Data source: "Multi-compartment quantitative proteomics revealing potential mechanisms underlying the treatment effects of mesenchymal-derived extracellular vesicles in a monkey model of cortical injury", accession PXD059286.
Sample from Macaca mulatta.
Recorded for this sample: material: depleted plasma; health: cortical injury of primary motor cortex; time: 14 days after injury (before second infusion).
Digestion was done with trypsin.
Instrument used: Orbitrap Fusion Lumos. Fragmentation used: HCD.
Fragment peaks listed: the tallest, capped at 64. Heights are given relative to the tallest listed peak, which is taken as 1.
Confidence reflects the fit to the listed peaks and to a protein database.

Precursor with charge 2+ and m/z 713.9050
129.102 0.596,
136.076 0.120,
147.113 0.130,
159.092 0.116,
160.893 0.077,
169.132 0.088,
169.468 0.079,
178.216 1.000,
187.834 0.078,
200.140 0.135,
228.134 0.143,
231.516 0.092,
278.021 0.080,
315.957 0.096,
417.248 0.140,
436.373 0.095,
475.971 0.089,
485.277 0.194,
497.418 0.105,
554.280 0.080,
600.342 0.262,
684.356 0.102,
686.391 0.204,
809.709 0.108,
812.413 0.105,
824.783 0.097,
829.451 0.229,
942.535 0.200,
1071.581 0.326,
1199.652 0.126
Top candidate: LNKEIQNAVNGVK
ID confidence: 99%
Other contenders: none found
Calculated mass: 1425.7940 Da; Precursor error: +1.0 ppm; Bonds covered: 6 of 12; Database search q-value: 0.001; Protein match: Clusterin (CLU, A0A5F7ZJ02); Position in protein: 82-94; Protein's organism: Macaca mulatta; Precursor neutral mass: 1425.795 Da; Order not fixed by the main ion series: L1-N2, Q6-V9, N10-V12
Explained peaks:
129.102 0.596 y1-H2O,
136.076 0.120 ?,
147.113 0.130 y1,
159.092 0.116 ?,
160.893 0.077 ?,
169.132 0.088 ?,
169.468 0.079 ?,
178.216 1.000 ?,
187.834 0.078 ?,
200.140 0.135 a2,
228.134 0.143 b2,
231.516 0.092 ?,
278.021 0.080 ?,
315.957 0.096 ?,
417.248 0.140 y4,
436.373 0.095 ?,
475.971 0.089 ?,
485.277 0.194 b4,
497.418 0.105 ?,
554.280 0.080 ?,
600.342 0.262 y11++,
684.356 0.102 y7-NH3,
686.391 0.204 ?,
809.709 0.108 ?,
812.413 0.105 y8-NH3,
824.783 0.097 ?,
829.451 0.229 y8,
942.535 0.200 y9,
1071.581 0.326 y10,
1199.652 0.126 ?